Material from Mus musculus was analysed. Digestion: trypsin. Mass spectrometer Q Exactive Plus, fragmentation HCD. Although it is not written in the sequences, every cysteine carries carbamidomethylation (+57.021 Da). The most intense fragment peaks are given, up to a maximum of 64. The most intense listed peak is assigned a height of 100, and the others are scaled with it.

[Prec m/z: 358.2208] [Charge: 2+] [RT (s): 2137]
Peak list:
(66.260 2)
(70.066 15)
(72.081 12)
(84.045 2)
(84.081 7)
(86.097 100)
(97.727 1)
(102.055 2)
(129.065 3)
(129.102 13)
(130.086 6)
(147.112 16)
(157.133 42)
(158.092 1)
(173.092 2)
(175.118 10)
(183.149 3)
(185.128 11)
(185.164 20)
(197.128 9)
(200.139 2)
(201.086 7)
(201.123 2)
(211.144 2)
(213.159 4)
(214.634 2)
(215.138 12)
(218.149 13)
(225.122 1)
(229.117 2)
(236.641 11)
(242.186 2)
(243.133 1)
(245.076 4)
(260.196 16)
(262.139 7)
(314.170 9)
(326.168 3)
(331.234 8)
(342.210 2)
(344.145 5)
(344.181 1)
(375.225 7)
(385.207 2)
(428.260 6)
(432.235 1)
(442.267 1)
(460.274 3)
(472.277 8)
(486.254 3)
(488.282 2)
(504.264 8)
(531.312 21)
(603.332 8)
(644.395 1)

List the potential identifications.
ALAEIAK (confidence 0.99)

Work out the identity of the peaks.
86.10 (L/I immonium); 157.13 (a2); 531.31 (y5); 147.11 (y1); 129.10 (y1-H2O); 218.15 (y2); 215.14 (internal EI-CO); 185.13 (b2); 314.17 (internal LAE); 331.23 (y3); 84.08 (K-NH3 immonium); 201.09 (internal AE); 130.09 (y1-NH3); 460.27 (y4); 201.12 (y2-NH3); 200.14 (y2-H2O); 385.21 (b4); 102.06 (E immonium); 84.05 (E-H2O immonium); 173.09 (internal AE-CO); 644.40 (y6); 225.12 (internal EI-H2O); 442.27 (y4-H2O); 243.13 (internal EI)

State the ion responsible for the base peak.
m/z 86.097 is due to L/I immonium, that is, the immonium ion of leucine or isoleucine.

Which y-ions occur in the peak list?
y1, y2, y3, y4, y5 and y6.

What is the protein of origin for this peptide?
Splicing factor, proline- and glutamine-rich (Sfpq, Q8VIJ6), residues 335 to 341.